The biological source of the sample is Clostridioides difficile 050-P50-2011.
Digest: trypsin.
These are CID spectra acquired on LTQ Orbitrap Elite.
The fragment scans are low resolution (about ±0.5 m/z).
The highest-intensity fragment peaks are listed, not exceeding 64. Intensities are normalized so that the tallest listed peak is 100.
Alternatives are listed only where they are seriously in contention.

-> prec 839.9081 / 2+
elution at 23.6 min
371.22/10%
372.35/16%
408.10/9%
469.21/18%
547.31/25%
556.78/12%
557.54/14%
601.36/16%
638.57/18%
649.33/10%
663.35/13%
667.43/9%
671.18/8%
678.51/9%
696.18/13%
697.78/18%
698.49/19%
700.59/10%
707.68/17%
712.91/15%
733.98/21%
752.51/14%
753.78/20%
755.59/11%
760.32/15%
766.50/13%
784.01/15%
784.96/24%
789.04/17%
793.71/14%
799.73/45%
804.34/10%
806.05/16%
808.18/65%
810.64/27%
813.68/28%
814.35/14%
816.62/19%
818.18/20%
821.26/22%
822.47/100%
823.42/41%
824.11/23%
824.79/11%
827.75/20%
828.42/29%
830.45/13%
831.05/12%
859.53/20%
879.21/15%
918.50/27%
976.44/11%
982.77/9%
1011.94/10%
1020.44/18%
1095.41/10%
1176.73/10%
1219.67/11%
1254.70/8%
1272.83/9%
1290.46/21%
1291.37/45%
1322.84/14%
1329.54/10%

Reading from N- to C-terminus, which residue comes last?
Lysine, i.e. K.

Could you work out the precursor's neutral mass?
It comes to 1677.802 Da, via (m/z − 1.00728) × 2.

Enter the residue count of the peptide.
Peptide length = 15 residues.

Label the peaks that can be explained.
y(5) (547.31) | y(7) +NV (760.32) | y(9) +AS (918.50) | y(11) +EE (1176.73) | y(12) +N (1290.46) | y(14)^2+ +KL (766.50) | b(11) (1219.67) | b(3)-H2O (371.22) | b(7)-H2O (814.35) | b(12)-H2O (1329.54) | precursor-H2O^2+ (831.05)

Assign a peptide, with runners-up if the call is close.
M[Oxidation]KLNEEASNVSQGQK
Assignment confidence: 99%
Other possibilities: none

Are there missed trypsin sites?
Yes, 1; the enzyme did not cut after K2.

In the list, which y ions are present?
y5, y7, y9, y11, y12 and y14.